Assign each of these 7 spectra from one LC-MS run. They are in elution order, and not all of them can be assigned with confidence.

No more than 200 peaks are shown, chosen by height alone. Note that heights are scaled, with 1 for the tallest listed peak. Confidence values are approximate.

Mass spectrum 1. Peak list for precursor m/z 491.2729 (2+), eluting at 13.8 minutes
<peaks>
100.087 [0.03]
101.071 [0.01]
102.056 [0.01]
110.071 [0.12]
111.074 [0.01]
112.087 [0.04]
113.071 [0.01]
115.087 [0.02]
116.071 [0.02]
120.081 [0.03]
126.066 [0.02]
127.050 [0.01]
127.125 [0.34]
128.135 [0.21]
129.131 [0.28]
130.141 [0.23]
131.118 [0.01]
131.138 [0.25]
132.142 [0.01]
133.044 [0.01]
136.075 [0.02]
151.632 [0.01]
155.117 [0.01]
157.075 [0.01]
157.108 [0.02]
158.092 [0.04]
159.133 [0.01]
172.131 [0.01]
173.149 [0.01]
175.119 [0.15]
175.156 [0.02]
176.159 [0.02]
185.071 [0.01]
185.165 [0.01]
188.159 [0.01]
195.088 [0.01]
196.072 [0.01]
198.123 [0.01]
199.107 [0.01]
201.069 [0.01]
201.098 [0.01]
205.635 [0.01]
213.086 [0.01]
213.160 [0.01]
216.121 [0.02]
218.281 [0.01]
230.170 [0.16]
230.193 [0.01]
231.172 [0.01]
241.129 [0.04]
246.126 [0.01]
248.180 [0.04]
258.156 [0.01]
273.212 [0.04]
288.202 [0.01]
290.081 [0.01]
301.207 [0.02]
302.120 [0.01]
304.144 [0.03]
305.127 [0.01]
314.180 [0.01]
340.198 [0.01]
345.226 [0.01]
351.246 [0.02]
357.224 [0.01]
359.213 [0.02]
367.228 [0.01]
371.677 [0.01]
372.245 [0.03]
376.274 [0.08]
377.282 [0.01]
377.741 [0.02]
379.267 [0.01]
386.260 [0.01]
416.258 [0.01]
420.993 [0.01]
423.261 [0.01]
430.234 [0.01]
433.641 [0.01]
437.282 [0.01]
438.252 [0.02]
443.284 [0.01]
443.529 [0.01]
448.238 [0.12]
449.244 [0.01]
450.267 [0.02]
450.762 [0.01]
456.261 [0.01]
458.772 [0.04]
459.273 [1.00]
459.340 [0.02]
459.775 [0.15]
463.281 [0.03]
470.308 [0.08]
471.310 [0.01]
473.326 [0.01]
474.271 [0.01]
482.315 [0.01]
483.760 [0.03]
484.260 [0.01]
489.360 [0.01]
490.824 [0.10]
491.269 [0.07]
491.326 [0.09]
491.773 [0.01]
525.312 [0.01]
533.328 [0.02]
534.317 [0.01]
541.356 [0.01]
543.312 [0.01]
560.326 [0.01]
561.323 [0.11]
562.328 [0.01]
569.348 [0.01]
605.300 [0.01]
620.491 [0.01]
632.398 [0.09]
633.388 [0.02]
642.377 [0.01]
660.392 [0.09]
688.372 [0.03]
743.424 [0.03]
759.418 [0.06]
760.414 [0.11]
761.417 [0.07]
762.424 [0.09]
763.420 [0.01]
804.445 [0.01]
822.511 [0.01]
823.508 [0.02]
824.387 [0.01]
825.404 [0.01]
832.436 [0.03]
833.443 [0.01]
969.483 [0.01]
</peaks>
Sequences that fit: not identified

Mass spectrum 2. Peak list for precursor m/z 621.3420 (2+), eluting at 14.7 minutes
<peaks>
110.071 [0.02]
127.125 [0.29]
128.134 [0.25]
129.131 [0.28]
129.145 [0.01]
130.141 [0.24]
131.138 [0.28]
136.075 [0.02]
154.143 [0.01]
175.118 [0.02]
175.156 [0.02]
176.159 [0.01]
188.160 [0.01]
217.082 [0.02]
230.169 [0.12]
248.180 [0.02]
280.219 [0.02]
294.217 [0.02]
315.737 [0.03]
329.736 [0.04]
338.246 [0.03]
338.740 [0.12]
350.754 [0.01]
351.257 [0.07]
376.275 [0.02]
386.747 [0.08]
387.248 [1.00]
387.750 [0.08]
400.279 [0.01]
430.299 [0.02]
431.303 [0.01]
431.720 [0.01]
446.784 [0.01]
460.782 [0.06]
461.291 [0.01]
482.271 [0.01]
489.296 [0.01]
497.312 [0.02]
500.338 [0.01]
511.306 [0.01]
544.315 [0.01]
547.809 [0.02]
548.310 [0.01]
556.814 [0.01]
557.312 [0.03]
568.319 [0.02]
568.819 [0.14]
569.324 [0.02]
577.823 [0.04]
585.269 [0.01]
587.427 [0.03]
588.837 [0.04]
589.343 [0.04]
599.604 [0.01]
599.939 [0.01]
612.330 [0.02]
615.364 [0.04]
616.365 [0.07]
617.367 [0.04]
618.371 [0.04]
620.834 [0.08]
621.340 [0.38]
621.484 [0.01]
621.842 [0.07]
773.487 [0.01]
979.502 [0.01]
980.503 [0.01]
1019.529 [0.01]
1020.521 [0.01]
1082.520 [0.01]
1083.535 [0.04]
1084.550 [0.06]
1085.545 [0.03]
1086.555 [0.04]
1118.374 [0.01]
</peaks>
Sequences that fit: not identified

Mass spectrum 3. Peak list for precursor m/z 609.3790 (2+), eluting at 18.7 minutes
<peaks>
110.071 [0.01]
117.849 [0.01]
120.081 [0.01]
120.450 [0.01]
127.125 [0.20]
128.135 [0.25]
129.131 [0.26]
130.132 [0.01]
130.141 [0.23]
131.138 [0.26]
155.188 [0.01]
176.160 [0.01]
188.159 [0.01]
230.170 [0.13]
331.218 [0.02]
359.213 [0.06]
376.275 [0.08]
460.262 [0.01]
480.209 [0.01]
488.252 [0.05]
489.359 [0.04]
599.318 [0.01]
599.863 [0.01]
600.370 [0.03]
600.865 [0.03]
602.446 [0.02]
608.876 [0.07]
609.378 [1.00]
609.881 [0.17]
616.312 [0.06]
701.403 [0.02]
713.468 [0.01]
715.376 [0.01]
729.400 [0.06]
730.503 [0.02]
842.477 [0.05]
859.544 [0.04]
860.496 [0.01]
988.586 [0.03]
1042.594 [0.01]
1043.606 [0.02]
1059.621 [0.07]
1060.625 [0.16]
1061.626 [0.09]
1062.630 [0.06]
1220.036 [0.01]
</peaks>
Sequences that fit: {"[TMT6plex]-EDAAILK[TMT6plex]": 0.30, "something else": 0.70}
Explained peaks: 127.125 -> reporter | 128.135 -> reporter | 129.131 -> reporter | 130.132 -> reporter | 130.141 -> reporter | 131.138 -> reporter | 230.170 -> tag ion | 331.218 -> a1+ | 359.213 -> b1+ | 376.275 -> y1+ | 489.359 -> y2+ | 600.370 -> p-H2O++ | 602.446 -> y3+ | 609.378 -> p++ | 609.881 -> p++ isotope | 616.312 -> b4+ | 701.403 -> a5+ | 729.400 -> b5+ | 842.477 -> b6+ | 859.544 -> y6+

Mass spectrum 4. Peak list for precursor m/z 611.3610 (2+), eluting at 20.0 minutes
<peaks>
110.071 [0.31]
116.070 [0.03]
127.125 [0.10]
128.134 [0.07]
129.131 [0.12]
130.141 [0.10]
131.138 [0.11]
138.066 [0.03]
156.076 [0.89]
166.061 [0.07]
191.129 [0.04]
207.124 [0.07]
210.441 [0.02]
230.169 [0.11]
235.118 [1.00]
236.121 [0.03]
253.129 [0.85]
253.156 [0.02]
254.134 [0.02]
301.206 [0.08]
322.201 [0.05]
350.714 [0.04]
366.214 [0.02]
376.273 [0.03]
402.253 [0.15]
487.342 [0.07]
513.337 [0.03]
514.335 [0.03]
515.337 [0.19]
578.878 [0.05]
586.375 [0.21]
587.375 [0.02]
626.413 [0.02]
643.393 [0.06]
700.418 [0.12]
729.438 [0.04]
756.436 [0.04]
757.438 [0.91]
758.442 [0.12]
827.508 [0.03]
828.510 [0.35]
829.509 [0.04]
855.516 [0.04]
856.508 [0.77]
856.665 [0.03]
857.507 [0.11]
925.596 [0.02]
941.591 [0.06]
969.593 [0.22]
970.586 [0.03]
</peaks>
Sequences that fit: no confident match

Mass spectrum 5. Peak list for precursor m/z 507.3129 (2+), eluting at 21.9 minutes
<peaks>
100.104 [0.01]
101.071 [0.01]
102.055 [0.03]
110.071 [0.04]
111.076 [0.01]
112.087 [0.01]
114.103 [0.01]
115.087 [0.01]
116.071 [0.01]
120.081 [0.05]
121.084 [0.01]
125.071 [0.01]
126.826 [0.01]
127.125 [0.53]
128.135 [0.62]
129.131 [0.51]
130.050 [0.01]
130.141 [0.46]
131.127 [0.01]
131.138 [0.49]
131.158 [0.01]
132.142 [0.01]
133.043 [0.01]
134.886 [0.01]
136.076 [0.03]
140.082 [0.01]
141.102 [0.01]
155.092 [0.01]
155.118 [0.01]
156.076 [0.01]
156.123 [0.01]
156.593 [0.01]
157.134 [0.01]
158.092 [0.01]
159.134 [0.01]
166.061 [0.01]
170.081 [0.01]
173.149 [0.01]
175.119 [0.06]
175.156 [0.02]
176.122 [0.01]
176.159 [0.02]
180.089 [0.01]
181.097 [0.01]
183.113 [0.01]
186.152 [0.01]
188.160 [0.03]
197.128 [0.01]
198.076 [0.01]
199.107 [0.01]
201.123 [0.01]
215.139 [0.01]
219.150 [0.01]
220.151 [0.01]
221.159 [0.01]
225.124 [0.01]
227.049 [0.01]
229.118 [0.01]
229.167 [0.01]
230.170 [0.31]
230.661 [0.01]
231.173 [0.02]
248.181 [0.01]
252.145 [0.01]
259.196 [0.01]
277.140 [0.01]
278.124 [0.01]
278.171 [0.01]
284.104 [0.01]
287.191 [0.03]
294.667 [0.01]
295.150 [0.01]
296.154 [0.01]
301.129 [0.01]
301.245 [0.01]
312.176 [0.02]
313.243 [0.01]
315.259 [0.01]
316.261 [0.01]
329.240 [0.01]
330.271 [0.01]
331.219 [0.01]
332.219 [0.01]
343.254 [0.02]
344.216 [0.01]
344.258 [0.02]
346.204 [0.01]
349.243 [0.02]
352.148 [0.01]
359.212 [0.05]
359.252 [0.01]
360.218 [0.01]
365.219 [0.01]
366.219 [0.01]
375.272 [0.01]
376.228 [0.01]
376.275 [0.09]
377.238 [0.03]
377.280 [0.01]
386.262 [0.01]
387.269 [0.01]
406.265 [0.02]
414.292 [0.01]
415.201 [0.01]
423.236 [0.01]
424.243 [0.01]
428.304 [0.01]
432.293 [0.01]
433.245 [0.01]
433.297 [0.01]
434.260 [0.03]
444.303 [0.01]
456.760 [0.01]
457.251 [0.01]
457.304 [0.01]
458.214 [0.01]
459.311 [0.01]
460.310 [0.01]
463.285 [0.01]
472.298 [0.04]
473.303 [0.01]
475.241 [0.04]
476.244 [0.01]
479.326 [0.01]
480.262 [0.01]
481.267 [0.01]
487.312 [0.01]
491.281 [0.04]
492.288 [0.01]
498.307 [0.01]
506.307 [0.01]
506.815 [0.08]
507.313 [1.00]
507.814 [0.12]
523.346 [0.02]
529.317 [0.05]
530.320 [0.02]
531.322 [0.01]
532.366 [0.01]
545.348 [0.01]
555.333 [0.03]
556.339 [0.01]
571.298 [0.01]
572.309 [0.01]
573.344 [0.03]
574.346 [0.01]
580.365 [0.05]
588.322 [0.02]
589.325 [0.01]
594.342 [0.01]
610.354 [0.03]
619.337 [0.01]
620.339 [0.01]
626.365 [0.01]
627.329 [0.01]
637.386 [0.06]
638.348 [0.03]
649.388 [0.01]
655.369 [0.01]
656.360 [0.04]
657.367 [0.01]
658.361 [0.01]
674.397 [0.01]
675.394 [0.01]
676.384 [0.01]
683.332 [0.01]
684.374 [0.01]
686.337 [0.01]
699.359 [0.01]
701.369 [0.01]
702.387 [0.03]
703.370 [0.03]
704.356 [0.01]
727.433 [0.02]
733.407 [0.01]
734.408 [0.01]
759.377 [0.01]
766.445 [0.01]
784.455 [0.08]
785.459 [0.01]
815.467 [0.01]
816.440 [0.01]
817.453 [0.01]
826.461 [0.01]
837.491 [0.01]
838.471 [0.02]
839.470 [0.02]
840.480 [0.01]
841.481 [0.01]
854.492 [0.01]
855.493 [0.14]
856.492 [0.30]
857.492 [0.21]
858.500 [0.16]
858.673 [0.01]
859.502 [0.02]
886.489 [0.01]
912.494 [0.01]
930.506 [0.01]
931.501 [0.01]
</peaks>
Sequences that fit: not identified

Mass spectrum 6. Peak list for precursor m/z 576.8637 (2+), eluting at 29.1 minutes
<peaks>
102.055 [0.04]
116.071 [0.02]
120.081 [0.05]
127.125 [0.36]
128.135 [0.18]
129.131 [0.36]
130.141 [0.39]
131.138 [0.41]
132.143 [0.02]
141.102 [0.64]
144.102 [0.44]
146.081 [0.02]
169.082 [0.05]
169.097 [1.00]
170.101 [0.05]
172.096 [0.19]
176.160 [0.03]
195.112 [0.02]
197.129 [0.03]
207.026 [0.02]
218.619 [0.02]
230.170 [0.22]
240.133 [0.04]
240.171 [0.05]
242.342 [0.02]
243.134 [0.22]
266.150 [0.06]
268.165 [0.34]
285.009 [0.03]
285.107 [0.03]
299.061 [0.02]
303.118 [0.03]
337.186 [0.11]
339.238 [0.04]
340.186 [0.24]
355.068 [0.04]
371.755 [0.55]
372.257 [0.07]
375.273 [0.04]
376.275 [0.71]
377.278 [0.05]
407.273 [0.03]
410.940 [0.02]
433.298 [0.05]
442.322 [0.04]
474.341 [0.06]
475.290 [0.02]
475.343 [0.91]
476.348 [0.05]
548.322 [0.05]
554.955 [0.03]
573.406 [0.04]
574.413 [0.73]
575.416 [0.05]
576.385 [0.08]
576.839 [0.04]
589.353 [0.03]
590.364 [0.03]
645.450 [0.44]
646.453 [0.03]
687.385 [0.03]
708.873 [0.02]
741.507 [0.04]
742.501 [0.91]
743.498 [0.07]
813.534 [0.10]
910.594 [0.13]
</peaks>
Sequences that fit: no confident match

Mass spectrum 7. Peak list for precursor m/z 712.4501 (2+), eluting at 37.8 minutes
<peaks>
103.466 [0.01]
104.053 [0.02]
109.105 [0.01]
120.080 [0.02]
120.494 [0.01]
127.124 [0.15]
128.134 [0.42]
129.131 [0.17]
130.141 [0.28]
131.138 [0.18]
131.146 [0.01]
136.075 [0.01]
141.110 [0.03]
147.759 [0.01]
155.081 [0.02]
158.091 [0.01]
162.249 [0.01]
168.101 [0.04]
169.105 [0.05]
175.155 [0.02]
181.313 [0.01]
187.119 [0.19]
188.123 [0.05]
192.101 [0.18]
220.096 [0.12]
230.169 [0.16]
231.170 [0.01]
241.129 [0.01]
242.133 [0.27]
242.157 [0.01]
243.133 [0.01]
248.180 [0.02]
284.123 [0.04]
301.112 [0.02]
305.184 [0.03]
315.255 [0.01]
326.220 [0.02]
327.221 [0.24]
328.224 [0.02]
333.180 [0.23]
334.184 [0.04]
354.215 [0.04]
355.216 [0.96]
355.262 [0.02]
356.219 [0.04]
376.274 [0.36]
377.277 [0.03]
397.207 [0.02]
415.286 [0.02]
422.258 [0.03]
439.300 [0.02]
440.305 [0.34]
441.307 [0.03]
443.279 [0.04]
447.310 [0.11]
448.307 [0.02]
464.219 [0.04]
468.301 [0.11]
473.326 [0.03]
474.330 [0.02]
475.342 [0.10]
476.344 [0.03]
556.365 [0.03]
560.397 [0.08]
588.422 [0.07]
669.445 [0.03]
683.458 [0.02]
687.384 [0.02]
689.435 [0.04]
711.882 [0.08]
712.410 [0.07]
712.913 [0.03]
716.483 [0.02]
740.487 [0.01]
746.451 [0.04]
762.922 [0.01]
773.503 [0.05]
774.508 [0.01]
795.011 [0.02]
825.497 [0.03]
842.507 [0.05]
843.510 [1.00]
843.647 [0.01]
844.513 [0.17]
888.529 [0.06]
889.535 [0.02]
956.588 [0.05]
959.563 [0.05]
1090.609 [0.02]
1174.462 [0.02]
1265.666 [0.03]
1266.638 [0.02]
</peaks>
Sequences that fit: none found

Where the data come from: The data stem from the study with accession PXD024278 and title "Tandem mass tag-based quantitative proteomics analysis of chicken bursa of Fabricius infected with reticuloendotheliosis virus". Sample source (organism): Gallus gallus. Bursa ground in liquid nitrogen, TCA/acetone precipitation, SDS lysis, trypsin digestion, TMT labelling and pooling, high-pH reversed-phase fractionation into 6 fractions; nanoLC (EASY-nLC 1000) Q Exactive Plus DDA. Recorded for this sample: strain: specific-pathogen-free chicken; material: bursa of Fabricius; fraction: 5. The peptides result from digestion with trypsin. Instrument: Q Exactive Plus, HCD.